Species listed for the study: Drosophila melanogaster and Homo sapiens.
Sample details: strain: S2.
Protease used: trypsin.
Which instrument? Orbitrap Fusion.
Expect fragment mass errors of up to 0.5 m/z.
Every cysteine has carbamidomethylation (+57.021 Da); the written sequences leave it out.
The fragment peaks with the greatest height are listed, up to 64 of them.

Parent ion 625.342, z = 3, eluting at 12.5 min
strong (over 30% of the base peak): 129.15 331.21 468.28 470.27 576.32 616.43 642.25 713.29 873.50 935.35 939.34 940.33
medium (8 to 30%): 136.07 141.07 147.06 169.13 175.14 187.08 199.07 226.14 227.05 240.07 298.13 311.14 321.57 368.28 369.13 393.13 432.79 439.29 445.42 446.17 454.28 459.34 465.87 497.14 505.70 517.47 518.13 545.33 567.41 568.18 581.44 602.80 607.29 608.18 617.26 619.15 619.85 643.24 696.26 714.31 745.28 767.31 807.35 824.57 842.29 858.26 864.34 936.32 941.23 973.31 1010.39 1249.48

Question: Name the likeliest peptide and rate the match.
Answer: KPAAEKPAAAPEAPVDVGR (prob. 0.99)

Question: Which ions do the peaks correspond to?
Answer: y9(2+) = 470.27 | y9 = 939.34 | y6 = 642.25 | y7 = 713.29 | b10 = 935.35 | y18(2+) = 873.50 | y9 iso1 = 940.33 | b10(2+) = 468.28 | y3 = 331.21 | b13(2+) or y13-H2O(2+) = 616.43 | b5 = 497.14 | y8 = 842.29 | y6 iso1 = 643.24 | y6(2+) = 321.57 | b12(2+) = 581.44 | b10 iso1 = 936.32 | b9(2+) = 432.79 | y4 = 446.17 | b2 = 226.14 | y10(2+) = 505.70 | y7 iso1 = 714.31 | b9 = 864.34 | y1 = 175.14 | y5 = 545.33 | y10 = 1010.39 | b6-H2O = 607.29 | y7-NH3 = 696.26 | b10-H2O(2+) = 459.34 | y13 = 1249.48

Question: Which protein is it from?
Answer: AaRS-interacting multifunctional protein 1 (AIMP1, A1Z7K8, Drosophila melanogaster), residues 147 to 165.

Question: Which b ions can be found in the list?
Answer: b2, b5, b9, b10 and b12.

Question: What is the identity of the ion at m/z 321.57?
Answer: The identity of the m/z 321.57 peak is y6(2+): the last 6 residues (PVDVGR), charge 2+.